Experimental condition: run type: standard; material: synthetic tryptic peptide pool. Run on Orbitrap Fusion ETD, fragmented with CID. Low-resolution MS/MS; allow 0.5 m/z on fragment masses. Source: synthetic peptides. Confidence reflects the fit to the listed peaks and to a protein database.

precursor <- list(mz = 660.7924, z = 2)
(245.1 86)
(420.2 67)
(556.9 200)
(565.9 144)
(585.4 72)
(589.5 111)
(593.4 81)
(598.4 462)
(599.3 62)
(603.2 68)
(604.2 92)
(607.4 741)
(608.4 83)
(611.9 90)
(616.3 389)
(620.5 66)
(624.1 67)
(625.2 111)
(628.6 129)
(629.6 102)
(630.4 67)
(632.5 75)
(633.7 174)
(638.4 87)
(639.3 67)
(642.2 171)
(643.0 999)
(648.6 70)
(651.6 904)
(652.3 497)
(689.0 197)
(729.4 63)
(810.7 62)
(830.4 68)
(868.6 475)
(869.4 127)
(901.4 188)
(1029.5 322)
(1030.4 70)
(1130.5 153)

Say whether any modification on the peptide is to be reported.
None.

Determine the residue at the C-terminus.
Alanine, A.

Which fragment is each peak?
420.2  y4
642.2  b7
729.4  b8
830.4  b9
901.4  b10
1029.5  b11
1130.5  b12
565.9  b12++
624.1  b7-H2O
616.3  b13++ or y13-H2O++
625.2  y13++ or b7-NH3
651.6  precursor-H2O++
1030.4  b11 iso1

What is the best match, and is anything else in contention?
ASASGHMSTAQTTA
Chance of being right: 0.90
Alternatives: none found

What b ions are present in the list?
b7, b8, b9, b10, b11 and b12.